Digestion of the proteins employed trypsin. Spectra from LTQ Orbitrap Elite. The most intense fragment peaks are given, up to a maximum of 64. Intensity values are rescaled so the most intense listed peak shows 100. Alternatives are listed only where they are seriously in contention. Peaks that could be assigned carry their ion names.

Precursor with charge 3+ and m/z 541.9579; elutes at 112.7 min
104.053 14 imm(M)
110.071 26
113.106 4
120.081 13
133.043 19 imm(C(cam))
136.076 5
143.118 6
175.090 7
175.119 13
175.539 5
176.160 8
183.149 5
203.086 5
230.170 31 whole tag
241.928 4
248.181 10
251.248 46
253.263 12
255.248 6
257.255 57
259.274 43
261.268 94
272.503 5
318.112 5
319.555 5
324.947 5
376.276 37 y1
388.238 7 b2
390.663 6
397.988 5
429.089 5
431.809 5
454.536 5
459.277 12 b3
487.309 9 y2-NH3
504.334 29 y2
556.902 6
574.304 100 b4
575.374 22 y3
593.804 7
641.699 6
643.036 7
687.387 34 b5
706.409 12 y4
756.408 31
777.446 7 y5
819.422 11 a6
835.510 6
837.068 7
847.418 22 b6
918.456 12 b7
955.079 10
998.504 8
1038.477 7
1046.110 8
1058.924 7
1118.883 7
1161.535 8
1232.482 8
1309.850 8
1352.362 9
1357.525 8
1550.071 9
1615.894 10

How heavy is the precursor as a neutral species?
1622.852 Da, obtained as 3 × (m/z − 1.00728).

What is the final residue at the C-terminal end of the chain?
Lysine (K)

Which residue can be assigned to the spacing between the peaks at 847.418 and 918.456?
Difference 71.038, in line with alanine (A) (residue mass 71.037).

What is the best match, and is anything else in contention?
[TMT6plex]-SAADLC[Carbamidomethyl]AMAQK[TMT6plex] (99%)

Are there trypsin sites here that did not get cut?
Missed cleavages: none.

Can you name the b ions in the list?
b2, b3, b4, b5, b6 and b7.

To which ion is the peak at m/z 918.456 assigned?
Peak m/z 918.456 -> b7: the first 7 residues (SAADLCA), charge 1+.